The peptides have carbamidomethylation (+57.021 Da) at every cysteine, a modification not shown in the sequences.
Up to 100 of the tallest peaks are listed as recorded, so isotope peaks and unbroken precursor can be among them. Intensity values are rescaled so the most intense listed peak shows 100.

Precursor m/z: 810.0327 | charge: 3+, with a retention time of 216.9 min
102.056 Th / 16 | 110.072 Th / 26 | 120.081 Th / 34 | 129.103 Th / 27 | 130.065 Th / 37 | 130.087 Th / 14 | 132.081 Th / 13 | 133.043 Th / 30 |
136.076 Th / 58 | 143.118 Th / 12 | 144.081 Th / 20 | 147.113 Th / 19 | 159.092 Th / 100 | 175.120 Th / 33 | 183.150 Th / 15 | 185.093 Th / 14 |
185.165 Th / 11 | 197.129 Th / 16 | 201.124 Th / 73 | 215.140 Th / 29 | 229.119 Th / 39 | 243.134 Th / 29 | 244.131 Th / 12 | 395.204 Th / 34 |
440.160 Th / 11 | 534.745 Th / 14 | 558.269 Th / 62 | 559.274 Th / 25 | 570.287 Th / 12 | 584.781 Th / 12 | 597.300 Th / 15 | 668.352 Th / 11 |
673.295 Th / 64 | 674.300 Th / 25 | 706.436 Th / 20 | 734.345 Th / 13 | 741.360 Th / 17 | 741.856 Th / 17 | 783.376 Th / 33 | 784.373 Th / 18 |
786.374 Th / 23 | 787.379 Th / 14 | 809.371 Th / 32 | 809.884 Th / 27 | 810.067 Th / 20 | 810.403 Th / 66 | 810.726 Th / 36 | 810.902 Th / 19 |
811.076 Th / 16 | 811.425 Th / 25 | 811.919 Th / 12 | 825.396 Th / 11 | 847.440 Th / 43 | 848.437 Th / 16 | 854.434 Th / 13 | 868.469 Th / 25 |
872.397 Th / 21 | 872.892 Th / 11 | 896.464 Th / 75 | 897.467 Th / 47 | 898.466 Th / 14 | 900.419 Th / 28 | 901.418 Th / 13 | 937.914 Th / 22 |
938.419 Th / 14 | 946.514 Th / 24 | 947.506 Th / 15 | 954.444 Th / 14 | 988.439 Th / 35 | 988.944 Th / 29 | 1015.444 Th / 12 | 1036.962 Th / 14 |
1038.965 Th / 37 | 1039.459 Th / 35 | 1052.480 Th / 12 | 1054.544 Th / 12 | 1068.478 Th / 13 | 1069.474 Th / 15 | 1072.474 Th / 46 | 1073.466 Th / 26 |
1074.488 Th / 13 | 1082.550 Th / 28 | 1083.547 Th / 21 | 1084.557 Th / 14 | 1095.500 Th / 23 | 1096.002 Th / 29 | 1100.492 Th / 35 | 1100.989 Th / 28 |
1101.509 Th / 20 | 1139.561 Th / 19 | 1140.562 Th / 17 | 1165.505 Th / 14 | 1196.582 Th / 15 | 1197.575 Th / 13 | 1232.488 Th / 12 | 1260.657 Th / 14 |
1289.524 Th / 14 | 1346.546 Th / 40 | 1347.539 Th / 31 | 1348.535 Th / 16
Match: DLPRDWLWGGCGDNIDYGYR
Chance of being right: 0.99
Runners-up: nothing close
Calculated mass: 2427.0702 Da | Backbone bonds with an ion: 15 of 19 | Source protein: Protein Wnt-5a (WNT5A, P41221) | Position in protein: 172-191 | Measured neutral mass: 2427.076 Da
Marked peaks: 159.09 (immonium W), 896.46 (b7), 201.12 (a2), 673.30 (y5), 558.27 (y4), 136.08 (immonium Y), 897.47 (b7 iso1), 1072.47 (y9), 1346.55 (y12), 229.12 (b2), 1100.49 (y18^2+), 395.20 (y3), 175.12 (y1), 783.38 (b6), 1347.54 (y12 iso1), 133.04 (immonium C(cam)), 1100.99 (y18^2+ iso1), 1082.55 (b8), 900.42 (y7), 674.30 (y5 iso1), 868.47 (a7), 559.27 (y4 iso1), 786.37 (y6), 1083.55 (b8 iso1), 1139.56 (b9), 784.37 (b6 iso1), 1140.56 (b9 iso1), 1348.54 (y12 iso2), 597.30 (b5), 1196.58 (b10), 1036.96 (b18-18^2+), 1289.52 (y11), 1084.56 (b8 iso2), 898.47 (b7 iso2), 787.38 (y6 iso1), 901.42 (y7 iso1), 854.43 (internal PRDWLW), 1197.58 (b10 iso1), 1015.44 (y8), 570.29 (b9^2+), 1232.49 (y10), 1054.54 (a8), 668.35 (internal PRDWL)

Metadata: Source species: Homo sapiens. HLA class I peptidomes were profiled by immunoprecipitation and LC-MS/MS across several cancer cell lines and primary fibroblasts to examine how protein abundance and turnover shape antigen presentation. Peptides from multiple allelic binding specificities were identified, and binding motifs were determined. Fragmented using HCD.